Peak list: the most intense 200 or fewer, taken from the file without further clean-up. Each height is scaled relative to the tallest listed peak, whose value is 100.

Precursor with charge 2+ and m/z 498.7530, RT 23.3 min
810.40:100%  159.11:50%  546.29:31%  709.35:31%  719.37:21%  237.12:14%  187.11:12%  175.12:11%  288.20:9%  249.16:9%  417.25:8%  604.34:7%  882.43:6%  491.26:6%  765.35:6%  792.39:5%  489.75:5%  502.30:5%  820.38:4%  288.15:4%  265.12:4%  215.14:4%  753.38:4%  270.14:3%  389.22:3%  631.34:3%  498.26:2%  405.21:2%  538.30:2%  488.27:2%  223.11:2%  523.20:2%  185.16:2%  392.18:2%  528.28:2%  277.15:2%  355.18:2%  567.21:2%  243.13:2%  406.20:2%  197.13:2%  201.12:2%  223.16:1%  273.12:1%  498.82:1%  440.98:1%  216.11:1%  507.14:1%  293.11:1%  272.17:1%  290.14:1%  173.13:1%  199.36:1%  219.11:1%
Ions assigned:
175.12 → y1 +R
288.20 → y2 +L
417.25 → y3 +E
546.29 → y4 +E
709.35 → y5 +Y
355.18 → y5²⁺
810.40 → y6 +T
187.11 → b2 +SV
288.15 → b3 +T
792.39 → y6-H2O
270.14 → b3-H2O
159.11 → a2
489.75 → parent-H2O²⁺
173.13 → internal VT-CO
201.12 → internal VT
215.14 → internal EL-CO
237.12 → internal TY-CO
243.13 → internal EL
265.12 → internal TY
293.11 → internal YE
523.20 → internal TYEE
Likeliest peptide: SVTYEELR
ID confidence: 99%
Modifications: none; Molecular formula: C43H69N11O16; Theoretical neutral mass: 995.4924 Da; Precursor mass error: -0.9 ppm; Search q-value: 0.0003
Likely interfering peptide: LYDISTQR, charge 2, m/z 498.26; its peaks: b2 277.15, b3 392.18, y4 491.26, y5 604.34, y6 719.37, y7 882.43

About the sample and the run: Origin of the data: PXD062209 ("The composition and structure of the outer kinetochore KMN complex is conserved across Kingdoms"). In terms of species, the sample is from Arabidopsis thaliana. Conditions of this sample: material: cell suspension culture; extract: GSrhino affinity purification, on-bead digest. Digestion protease: trypsin. Acquisition was done on Q Exactive.